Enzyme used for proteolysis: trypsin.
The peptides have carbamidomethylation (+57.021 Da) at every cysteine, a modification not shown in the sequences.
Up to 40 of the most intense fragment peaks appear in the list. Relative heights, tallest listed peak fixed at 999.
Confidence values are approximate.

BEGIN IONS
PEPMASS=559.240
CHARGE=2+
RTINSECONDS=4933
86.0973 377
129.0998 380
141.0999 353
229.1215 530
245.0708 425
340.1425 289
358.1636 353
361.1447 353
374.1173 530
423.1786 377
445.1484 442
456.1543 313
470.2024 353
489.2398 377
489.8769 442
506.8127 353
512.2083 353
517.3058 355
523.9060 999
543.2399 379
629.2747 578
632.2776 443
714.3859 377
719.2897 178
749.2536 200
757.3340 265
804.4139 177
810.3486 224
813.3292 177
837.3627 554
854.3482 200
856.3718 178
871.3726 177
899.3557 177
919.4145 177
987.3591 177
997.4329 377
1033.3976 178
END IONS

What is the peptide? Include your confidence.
{"LDEEAAQNNN": "high, 98%"}

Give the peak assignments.
361.1447  y(3) +NNN
229.1215  b(2) +LD
358.1636  b(3) +E
629.2747  b(6) +EAA
757.3340  b(7) +Q
871.3726  b(8) +N
987.3591  y(9)-NH3
854.3482  b(8)-NH3
374.1173  DEE internal
86.0973  Imm-L/I

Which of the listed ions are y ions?
y3.

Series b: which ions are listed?
b2, b3, b6, b7 and b8.

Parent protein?
Sec translocon accessory complex subunit YajC (A0A6I4CAT8, Helicobacter pylori), residues 88 to 97 (not unique: other genes encoding it, 1).